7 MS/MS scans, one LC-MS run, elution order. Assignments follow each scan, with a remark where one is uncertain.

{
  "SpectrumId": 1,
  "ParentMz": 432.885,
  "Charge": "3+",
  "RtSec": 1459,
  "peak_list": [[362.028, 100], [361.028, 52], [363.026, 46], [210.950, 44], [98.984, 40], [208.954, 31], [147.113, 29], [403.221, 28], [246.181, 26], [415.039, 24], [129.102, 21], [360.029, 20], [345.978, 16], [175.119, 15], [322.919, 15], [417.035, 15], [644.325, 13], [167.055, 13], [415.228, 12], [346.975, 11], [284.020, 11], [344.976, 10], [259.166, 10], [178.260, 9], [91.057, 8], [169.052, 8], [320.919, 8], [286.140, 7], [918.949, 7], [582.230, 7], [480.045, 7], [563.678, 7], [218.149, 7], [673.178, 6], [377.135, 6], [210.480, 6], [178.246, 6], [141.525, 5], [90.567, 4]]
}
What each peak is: none
Match: unidentified

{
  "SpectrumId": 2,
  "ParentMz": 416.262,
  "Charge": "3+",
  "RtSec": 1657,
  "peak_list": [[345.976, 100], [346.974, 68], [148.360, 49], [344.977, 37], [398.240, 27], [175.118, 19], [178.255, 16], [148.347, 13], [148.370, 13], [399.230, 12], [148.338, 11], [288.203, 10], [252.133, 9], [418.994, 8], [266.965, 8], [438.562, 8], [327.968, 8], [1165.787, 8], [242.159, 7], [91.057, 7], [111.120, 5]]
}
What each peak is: none
Match: none found

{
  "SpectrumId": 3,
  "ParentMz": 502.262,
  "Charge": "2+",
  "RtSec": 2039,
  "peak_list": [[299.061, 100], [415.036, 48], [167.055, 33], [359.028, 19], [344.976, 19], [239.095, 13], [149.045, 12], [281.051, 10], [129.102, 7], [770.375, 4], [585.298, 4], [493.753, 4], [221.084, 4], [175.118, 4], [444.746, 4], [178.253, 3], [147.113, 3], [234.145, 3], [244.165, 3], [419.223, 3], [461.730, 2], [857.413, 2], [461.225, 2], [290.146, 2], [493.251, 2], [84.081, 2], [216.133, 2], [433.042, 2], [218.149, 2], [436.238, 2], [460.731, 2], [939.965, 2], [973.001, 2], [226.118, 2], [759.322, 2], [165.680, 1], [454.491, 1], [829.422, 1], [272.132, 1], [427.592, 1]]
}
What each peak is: 84.081 = imm(K-NH3); 129.102 = y1-H2O; 147.113 = y1; 216.133 = y2-H2O; 234.145 = y2; 272.132 = b2; 419.223 = y4; 436.238 = y8-NH3²⁺; 444.746 = y8²⁺; 493.251 = prec-H2O²⁺; 493.753 = prec-NH3²⁺; 585.298 = b5; 770.375 = b7; 857.413 = b8
Match: DRVVDANSK
Confidence in the match: 0.80
Other candidates: something unlisted (confidence 0.20)

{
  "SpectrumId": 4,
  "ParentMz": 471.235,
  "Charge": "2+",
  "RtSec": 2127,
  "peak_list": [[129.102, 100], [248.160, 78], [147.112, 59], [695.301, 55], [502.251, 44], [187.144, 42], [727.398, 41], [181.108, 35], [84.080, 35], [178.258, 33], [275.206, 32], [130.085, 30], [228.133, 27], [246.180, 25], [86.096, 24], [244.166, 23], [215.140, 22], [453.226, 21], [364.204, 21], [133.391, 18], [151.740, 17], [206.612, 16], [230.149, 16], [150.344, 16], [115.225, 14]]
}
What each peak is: none
Match: unknown

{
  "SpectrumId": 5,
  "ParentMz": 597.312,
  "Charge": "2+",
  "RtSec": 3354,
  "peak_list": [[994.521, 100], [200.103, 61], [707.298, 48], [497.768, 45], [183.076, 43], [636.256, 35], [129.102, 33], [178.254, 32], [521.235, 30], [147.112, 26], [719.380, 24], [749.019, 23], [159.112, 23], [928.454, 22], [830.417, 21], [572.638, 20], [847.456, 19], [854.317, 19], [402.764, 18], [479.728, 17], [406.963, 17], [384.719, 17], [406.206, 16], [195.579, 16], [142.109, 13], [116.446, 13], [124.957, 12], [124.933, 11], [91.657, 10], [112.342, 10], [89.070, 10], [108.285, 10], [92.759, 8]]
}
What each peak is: 129.102 = y1-H2O; 147.112 = y1; 183.076 = b2-NH3; 200.103 = b2; 497.768 = y8²⁺; 719.380 = y6; 830.417 = y7-NH3; 847.456 = y7; 994.521 = y8
Match: AQFQELDSKK
Confidence in the match: 0.80
Other candidates: something unlisted (confidence 0.20)

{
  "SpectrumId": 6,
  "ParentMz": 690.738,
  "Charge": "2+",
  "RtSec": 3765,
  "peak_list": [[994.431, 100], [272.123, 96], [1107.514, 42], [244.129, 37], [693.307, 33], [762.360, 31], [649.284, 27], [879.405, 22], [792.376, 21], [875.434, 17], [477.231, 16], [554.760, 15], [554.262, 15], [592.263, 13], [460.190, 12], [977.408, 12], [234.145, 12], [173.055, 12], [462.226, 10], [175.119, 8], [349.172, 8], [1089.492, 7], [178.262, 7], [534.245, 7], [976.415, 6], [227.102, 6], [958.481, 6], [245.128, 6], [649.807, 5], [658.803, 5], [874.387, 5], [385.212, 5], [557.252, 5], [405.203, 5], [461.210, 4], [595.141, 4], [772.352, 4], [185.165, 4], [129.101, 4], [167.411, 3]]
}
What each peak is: none
Match: unknown

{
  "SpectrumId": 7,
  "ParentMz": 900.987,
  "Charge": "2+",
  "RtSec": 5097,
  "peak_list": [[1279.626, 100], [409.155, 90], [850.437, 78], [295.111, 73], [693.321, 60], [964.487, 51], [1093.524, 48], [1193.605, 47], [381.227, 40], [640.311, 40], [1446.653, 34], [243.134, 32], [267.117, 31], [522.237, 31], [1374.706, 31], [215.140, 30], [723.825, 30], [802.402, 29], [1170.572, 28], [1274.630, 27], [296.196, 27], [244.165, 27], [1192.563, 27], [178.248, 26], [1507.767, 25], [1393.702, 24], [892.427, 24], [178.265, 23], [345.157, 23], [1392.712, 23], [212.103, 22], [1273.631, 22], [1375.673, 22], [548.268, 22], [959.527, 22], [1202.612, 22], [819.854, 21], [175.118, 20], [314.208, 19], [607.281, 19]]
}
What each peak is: 296.196 = b3-H2O; 314.208 = b3; 548.268 = y5; 959.527 = y9; 1202.612 = y11; 1273.631 = y12; 1274.630 = y12 M+1; 1374.706 = y13
Match: LVTITANEAQVLNSAEK
Confidence in the match: 0.90

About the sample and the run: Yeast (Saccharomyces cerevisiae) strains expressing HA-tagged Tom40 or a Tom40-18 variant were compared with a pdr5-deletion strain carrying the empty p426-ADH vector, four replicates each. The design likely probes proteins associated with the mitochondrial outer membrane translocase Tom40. Sample conditions: organism: Saccharomyces cerevisiae. Protease used: trypsin. How were the ions fragmented? By HCD.